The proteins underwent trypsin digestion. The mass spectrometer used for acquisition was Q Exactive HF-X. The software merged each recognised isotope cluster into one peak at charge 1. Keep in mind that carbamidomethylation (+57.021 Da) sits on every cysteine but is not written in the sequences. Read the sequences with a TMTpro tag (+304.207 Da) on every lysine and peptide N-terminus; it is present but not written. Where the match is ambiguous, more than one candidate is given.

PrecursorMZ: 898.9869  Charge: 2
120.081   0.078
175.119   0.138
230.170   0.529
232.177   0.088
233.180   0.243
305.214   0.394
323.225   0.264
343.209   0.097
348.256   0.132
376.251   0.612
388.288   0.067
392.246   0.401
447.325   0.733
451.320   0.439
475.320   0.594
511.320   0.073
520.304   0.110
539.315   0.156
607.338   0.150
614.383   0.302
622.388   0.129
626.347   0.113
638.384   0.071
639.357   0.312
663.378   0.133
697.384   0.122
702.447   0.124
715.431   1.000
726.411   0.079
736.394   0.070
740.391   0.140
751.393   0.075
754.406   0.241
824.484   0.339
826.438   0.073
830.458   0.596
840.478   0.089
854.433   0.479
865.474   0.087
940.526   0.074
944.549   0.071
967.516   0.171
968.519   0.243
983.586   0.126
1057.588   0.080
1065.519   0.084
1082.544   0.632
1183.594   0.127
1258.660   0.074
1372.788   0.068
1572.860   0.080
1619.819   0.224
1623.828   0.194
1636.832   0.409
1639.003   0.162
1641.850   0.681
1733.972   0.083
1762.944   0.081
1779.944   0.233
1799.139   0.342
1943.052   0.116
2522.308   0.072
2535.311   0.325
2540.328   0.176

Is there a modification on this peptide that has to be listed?
Yes. The peptide carries the following: deamidation on N7.

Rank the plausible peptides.
SFSNNLN[+0.9840]TYK
Certainty: confident, 99%
Runners-up: nothing close

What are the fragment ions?
120.081 immonium F; 305.214 intact tag; 392.246 b1; 451.320 y1; 511.320 a2; 539.315 b2; 614.383 y2; 626.347 b3; 715.431 y3; 740.391 b4; 826.438 a5; 830.458 y4; 854.433 b5; 967.516 b6; 1057.588 y6; 1065.519 b7-NH3; 1082.544 b7; 1183.594 b8; 1258.660 y8

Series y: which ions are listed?
y1, y2, y3, y4, y6 and y8.

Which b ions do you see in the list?
b1, b2, b3, b4, b5, b6, b7 and b8.

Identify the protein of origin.
ATP-dependent 6-phosphofructokinase (PFKP, A0A9F2PLJ8), residues 376 to 385.